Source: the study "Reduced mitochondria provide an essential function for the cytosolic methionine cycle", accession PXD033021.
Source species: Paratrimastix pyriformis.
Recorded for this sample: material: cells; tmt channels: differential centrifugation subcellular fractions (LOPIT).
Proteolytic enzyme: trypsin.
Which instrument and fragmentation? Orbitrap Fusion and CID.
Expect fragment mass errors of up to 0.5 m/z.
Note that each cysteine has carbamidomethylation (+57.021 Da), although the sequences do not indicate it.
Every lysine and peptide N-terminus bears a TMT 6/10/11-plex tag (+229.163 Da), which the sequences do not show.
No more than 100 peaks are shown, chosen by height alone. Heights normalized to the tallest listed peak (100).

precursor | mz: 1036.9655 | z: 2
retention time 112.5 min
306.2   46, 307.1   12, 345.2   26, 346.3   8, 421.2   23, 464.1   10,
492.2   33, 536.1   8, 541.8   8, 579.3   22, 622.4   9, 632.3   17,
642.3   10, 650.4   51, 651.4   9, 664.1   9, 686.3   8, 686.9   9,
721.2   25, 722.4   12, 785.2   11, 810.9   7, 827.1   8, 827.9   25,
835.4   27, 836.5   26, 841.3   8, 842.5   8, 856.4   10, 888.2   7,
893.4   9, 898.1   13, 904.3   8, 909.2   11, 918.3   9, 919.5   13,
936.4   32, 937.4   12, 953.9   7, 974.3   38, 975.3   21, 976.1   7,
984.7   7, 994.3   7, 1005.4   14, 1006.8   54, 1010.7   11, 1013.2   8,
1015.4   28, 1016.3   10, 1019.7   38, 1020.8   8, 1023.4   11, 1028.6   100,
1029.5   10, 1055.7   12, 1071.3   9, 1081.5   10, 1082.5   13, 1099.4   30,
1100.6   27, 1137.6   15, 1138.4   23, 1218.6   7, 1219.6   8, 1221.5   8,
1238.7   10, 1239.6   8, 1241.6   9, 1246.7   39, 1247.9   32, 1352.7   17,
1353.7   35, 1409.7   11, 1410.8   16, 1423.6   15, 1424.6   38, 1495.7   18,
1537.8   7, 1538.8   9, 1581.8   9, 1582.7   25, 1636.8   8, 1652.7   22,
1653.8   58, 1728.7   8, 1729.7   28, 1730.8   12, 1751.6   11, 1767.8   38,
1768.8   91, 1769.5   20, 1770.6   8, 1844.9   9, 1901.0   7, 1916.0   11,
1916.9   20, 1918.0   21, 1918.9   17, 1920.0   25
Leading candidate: DFSAANTYFYQDDMR
Match confidence: 0.99
Also possible: nothing close
Formula: C89[13C]4H130N21[15N]O30S; Precursor mass error: +0.8 ppm; Bonds covered: 13 of 14; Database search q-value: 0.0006; Protein's organism: Paratrimastix pyriformis; Precursor neutral mass: 2071.916 Da; Residues whose order the peaks leave open: M14-R15
Fragment assignments: {"650.4": "b4", "306.2": "y2", "1246.7": "b9", "1767.8": "b13", "974.3": "y7", "492.2": "b2", "936.4": "b7", "1247.9": "b9 iso1", "1099.4": "b8", "835.4": "b6", "345.2": "b1", "721.2": "b5", "421.2": "y3", "1652.7": "b12", "579.3": "b3", "975.3": "y7 iso1", "1352.7": "y10", "632.3": "b4-H2O", "1137.6": "y8", "1423.6": "y11", "1082.5": "b8-NH3", "919.5": "b7-NH3", "722.4": "b5 iso1", "937.4": "b7 iso1", "1409.7": "b10", "1081.5": "b8-H2O", "464.1": "a2", "1238.7": "y9", "664.1": "y5", "651.4": "b4 iso1", "918.3": "b7-H2O", "622.4": "a4", "1538.8": "b11 iso1", "1581.8": "y13", "827.1": "y6", "536.1": "y4", "1221.5": "y9-NH3", "1728.7": "y14", "1239.6": "y9 iso1", "1537.8": "b11", "1218.6": "a9"}